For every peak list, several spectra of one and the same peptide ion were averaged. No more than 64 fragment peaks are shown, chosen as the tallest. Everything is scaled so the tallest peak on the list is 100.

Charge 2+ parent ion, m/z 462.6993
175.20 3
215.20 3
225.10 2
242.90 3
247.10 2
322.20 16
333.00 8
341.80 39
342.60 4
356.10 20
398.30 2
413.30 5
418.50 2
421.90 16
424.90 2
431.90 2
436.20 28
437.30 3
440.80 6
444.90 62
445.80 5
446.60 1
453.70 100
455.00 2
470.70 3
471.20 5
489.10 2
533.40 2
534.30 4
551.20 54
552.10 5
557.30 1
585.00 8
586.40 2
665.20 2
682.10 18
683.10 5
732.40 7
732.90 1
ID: ELMDNM[Oxidation]R - near certain
Molecular formula: C35H61N11O14S2; Species: Escherichia coli
Peak annotations: 175.20 y1 +R; 322.20 y2 +M[Oxidation]; 436.20 y3 +N; 551.20 y4 +D; 682.10 y5 +M; 341.80 y5^2; 534.30 y4-NH3; 225.10 b2-H2O; 356.10 b3-H2O; 471.20 b4-H2O; 732.40 b6-H2O; 215.20 a2; 453.70 precursor-H2O^2; 437.30 y3 13C; 552.10 y4 13C; 683.10 y5 13C

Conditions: The specimen is from Escherichia coli. The data were collected using CID fragmentation. Fragment m/z values are accurate only to about 0.5.